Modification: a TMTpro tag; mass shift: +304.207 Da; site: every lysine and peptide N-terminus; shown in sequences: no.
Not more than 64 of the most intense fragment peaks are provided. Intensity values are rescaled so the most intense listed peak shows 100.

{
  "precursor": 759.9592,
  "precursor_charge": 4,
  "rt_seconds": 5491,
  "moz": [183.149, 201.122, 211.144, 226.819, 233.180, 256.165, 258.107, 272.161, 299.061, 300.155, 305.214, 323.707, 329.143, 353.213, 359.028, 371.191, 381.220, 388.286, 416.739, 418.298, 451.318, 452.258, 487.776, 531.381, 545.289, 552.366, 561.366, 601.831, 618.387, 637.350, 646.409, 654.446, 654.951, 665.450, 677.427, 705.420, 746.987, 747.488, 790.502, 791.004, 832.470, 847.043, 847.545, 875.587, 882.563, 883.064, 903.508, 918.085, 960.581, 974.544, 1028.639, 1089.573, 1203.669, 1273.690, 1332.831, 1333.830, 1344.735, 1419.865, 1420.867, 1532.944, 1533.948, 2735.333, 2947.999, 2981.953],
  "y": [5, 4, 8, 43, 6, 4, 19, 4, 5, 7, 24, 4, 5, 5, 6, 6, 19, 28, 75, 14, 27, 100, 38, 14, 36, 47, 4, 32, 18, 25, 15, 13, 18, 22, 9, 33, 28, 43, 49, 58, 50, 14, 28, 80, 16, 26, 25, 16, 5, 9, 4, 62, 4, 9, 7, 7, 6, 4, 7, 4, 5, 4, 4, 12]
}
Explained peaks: 451.32 = y(1)+ +K, 552.37 = y(2)+ +T, 665.45 = y(3)+ +I, 875.59 = y(5)+ +PL, 654.45 = y(6)++ +K, 746.99 = y(8)++ +GQ, 790.50 = y(9)++ +S, 847.04 = y(10)++ +I, 882.56 = y(11)++ +A, 918.09 = y(12)++ +A, 418.30 = b(1)+ +L, 531.38 = b(2)+ +L, 646.41 = b(3)+ +D, 832.47 = b(5)+ +N[+0.9840]A, 903.51 = b(6)+ +A, 974.54 = b(7)+ +A, 1089.57 = b(8)+ +D, 1273.69 = b(10)+ +LA, 1344.74 = b(11)+ +A, 256.17 = internal-LAA, 258.11 = internal-N[+0.9840]AA, 272.16 = internal-AIS, 300.16 = internal-ADL, 329.14 = internal-N[+0.9840]AAA, 371.19 = internal-AADL, 618.39 = internal-GQK, 705.42 = internal-SGQK, 305.21 = whole tag, 654.95 = y(6)++ iso1, 747.49 = y(8)++ iso1, 791.00 = y(9)++ iso1, 883.06 = y(11)++ iso1
Potential peptides: {"LLDN[+0.9840]AAADLAAISGQKPLITK": "99%"}
Neutral mass: 3035.808 Da
Order not shown by the fragments: N4-A5, G14-Q15, P17-L18

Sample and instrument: Digested with trypsin. Measurements were performed with Orbitrap Fusion Lumos as the instrument.